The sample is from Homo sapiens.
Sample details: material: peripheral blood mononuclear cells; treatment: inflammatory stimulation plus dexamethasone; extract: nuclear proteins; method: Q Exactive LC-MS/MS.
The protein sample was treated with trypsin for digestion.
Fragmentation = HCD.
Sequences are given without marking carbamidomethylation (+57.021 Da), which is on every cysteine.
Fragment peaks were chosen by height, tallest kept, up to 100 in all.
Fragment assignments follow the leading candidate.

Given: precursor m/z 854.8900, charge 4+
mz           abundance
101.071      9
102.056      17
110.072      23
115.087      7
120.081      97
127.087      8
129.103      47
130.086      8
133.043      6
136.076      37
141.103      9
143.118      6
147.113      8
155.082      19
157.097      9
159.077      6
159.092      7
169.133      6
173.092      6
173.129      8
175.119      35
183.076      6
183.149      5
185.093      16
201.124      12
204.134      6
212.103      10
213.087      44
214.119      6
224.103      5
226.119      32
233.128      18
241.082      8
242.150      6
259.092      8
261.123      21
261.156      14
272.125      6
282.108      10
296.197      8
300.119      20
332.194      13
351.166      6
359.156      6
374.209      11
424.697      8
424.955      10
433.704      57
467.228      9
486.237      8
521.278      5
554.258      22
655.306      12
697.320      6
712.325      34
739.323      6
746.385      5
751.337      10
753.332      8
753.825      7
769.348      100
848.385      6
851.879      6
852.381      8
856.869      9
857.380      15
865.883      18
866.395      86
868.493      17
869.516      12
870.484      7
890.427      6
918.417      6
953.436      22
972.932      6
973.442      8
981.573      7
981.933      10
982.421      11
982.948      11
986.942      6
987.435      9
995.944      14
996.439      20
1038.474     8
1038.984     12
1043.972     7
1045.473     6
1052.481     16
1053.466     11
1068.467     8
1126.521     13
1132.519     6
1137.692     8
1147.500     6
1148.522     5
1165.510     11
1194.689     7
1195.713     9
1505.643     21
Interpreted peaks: 175.119 y_1, 467.228 y_3, 554.258 y_4, 655.306 y_5, 712.325 y_6, 769.348 y_7, 866.395 y_8, 433.704 y_8 2+, 953.436 y_9, 1068.467 y_10, 1165.510 y_11, 1505.643 b_11, 753.332 b_11 2+, 865.883 b_13 2+, 995.944 b_15 2+, 1052.481 b_16 2+, 751.337 y_7-H2O, 848.385 y_8-H2O, 424.697 y_8-H2O 2+, 1147.500 y_11-H2O, 183.076 b_2-H2O, 856.869 b_13-H2O 2+, 857.380 b_13-NH3 2+, 986.942 b_15-H2O 2+, 987.435 b_15-NH3 2+, 1043.972 b_16-NH3 2+, 102.056 a_1, 173.092 a_2, 127.087 int. PG-CO, 155.082 int. PG, 157.097 int. SP-CO, 159.077 int. GT, 185.093 int. SP, 212.103 int. PGG, 213.087 int. PD, 226.119 int. PQ, 233.128 int. PY-CO, 241.082 int. EE-H2O, 259.092 int. EE, 261.123 int. PY, 282.108 int. PDS-H2O, 300.119 int. PDS, 374.209 int. PYI, 486.237 int. PQPY, 521.278 int. PYIF, 746.385 int. PQPYIF, 101.071 Imm-Q, 110.072 Imm-H, 120.081 Imm-F, 136.076 Imm-Y, 159.092 Imm-W, 996.439 b_15 2+ M+1
Suggested sequence: EAEEEFWYRQHPQPYIFPDSPGGTSYER at M+1
Match confidence: 90%
Modifications: none | Intensity explained: 71% | Bonds covered: 14 of 27 | Protein: NADH dehydrogenase [ubiquinone] 1 beta subcomplex subunit 9 (NDUFB9, Q9Y6M9) | Location: 66-93